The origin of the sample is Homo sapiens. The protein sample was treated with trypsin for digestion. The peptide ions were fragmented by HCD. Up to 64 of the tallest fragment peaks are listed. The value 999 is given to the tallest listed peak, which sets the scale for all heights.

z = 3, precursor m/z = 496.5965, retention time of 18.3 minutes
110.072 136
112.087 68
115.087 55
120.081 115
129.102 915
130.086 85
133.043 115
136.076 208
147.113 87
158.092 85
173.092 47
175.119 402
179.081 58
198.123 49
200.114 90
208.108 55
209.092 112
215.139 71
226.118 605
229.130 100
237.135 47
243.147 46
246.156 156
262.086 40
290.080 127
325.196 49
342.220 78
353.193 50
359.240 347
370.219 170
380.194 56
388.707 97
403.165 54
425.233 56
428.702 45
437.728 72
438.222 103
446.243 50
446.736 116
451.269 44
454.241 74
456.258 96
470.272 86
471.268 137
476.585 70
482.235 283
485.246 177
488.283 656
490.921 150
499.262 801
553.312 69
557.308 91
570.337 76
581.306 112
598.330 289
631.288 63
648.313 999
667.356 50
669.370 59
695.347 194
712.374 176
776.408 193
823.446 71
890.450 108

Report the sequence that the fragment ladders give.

The precursor ion at m/z 496.5965 carries charge 3+, so its neutral mass is 1486.768 Da.

From a start of water plus a proton (19.018), the y ions read from the C-terminal end:
y1 175.119: +156.101 = R
y2 246.156: +71.037 = A
y3 359.240: +113.084 = L/I
y4 488.283: +129.043 = E
y5 648.313: +160.030 = C(+57.02)
y6 776.408: +128.095 = K
y7 890.450: +114.042 = N
Last y ion to MH+: 597.32 = a gap, left open

b ions read from the N-terminal end; the starting point is a proton (1.007):
b 200.114: +199.107 = a gap that may be A + Q (this step gives no order)
b 370.219: +170.105 = a gap that may be A + V, or G + L/I (this step gives no order)
b 499.262: +129.043 = E
b 598.330: +99.068 = V
b 712.374: +114.044 = N

So far the sequence reads <199.107><170.105>EVNKC[+57.0215]ELAR, with masses in place of the unread parts. Read L as L or I.

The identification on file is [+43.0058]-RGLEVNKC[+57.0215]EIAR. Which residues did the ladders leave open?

The gap of 199.107 is [+43.0058]-R, calculated 199.107.
The gap of 170.105 is GL, calculated 170.106.
Peptide mass: 1486.767 Da (calculated).

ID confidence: high
Explained peaks: {"648.31": "y(5)", "499.26": "b(4)", "488.28": "y(4)", "175.12": "y(1)", "359.24": "y(3)", "598.33": "b(5)", "482.24": "b(4)-NH3", "695.35": "b(6)-NH3", "776.41": "y(6)", "712.37": "b(6)", "370.22": "b(3)", "246.16": "y(2)", "490.92": "precursor-NH3 3+", "471.27": "a(4)", "290.08": "internal C[+57.0215]E", "133.04": "imm. C(cam)", "581.31": "b(5)-NH3", "890.45": "y(7)", "229.13": "y(2)-NH3", "388.71": "y(6) 2+", "200.11": "b(1)", "470.27": "y(4)-H2O", "158.09": "y(1)-NH3", "570.34": "a(5)", "823.45": "b(7)-NH3", "112.09": "imm. R-NH3", "631.29": "y(5)-NH3", "380.19": "y(6)-NH3 2+", "403.17": "internal C[+57.0215]EI", "353.19": "b(3)-NH3", "243.15": "internal NK", "262.09": "internal C[+57.0215]E-CO"}